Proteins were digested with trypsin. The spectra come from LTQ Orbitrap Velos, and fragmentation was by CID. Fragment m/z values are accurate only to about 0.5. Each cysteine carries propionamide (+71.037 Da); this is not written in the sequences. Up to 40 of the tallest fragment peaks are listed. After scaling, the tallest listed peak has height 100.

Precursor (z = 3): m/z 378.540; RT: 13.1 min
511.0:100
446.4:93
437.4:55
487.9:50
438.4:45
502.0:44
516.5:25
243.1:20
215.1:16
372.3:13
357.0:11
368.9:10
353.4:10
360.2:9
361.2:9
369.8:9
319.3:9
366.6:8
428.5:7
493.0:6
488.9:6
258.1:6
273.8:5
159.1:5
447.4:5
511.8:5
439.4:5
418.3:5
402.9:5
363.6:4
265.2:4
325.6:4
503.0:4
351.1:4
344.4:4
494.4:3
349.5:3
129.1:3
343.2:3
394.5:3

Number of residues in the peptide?
A total of 10 residues.

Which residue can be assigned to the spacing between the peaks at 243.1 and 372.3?
The observed gap, 129.2, agrees with the residue mass of glutamate (E), 129.0.

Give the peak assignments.
a_2 = 215.1, b_2 = 243.1, y_5 2+ = 273.8, y_3 = 319.3, b_3 = 372.3, y_4 = 418.3, y_8 2+ = 446.4, b_9 2+ = 494.4, y_9 2+ = 511.0

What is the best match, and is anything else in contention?
1) LEETDKVATK	0.99

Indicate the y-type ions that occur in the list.
y3, y4, y5, y8 and y9.